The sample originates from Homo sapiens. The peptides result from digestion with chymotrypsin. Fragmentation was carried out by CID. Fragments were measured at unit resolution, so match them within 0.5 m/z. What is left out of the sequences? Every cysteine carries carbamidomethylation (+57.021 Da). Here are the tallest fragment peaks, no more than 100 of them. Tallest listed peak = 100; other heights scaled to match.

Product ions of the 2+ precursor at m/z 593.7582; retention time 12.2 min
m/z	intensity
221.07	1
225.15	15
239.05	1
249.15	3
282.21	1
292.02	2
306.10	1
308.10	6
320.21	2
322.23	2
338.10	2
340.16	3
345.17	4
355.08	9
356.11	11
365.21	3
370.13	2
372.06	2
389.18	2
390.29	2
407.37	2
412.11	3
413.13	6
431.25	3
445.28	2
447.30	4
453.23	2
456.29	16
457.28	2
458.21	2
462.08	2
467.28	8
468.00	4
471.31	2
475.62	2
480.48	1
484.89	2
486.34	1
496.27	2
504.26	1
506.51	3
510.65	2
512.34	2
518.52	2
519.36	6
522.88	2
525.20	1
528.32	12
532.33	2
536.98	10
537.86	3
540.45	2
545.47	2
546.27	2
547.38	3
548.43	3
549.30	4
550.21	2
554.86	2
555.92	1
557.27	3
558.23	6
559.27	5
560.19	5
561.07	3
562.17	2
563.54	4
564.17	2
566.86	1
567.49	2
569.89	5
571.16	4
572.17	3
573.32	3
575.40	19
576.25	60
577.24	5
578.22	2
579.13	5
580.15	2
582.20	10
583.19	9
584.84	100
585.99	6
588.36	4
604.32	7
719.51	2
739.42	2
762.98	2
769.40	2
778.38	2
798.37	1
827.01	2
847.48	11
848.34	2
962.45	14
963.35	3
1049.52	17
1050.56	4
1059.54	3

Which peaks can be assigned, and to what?
584.84 = precursor-H2O++; 1049.52 = y10; 456.29 = b8++; 225.15 = b2; 962.45 = y9; 528.32 = b10++; 847.48 = y8; 604.32 = y6; 1050.56 = y10 iso1; 340.16 = b3; 963.35 = y9 iso1; 848.34 = y8 iso1

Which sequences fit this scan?
HSDQDRGDGSL
Certainty: 0.99

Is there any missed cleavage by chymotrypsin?
None present.

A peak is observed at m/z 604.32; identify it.
The identity of the m/z 604.32 peak is y6: the last 6 residues (RGDGSL), charge 1+.

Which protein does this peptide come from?
Cadherin-6 (CDH6, P55285), residues 78 to 88.